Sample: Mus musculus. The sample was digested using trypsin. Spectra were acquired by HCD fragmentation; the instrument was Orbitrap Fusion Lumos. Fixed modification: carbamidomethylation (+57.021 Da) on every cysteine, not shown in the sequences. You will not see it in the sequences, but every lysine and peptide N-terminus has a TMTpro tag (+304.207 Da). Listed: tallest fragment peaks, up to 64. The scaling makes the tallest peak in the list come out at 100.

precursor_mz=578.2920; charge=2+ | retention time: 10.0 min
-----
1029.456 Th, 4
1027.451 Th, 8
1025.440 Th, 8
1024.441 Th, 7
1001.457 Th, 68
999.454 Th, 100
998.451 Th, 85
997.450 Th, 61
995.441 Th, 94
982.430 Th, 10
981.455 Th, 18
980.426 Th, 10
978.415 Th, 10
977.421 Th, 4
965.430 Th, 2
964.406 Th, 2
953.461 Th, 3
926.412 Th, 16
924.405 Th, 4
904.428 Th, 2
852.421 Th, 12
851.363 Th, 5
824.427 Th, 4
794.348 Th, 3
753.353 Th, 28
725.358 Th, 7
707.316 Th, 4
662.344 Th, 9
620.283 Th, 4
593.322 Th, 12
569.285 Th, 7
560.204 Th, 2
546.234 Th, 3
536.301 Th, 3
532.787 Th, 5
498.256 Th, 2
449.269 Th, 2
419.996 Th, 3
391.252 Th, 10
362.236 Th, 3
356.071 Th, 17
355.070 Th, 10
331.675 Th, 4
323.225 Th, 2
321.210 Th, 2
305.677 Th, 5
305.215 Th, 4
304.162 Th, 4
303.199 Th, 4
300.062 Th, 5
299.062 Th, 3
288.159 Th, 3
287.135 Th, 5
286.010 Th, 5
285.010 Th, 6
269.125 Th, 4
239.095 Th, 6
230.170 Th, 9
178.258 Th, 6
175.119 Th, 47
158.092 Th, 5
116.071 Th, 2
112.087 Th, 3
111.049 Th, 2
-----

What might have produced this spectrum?
GSSGCVER - 0.99

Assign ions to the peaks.
112.087 imm(R-17); 158.092 y1-17; 175.119 y1; 287.135 y2-17; 304.162 y2; 305.215 tag ion; 362.236 b1; 449.269 b2; 536.301 b3; 546.234 y4-17; 569.285 precursor-18(2+); 593.322 b4; 620.283 y5; 707.316 y6; 725.358 a5; 753.353 b5; 794.348 y7; 824.427 a6; 852.421 b6